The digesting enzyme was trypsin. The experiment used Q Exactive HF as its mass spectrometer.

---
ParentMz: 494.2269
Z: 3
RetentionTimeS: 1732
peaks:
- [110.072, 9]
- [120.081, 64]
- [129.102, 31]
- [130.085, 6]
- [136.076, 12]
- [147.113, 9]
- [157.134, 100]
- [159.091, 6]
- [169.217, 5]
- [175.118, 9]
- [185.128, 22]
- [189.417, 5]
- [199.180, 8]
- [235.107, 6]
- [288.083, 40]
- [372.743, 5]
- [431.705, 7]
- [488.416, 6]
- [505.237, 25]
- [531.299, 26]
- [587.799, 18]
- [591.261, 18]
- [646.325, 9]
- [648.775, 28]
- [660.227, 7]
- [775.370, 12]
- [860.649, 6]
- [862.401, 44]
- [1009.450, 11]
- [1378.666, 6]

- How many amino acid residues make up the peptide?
  Length: 13 residues.

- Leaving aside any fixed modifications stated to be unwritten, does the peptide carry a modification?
  No modifications to list.

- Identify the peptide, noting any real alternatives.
  ALDGDFSEDNRNK
Certainty: near certain

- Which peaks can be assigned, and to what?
  120.08: imm F
129.10: y_1-H2O
130.09: y_1-NH3
147.11: y_1
157.13: a_2
185.13: b_2
235.11: int(FS)
288.08: int(DGD)
431.71: y_7 2+
505.24: y_8 2+
531.30: y_4
591.26: y_10 2+
646.33: y_5
648.78: y_11 2+
775.37: y_6
862.40: y_7

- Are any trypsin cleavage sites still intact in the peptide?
  The count is 1, after R11.

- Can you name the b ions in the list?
  b2.

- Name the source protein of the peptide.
  Talin-2 (TLN2, Q9Y4G6), residues 1547 to 1559.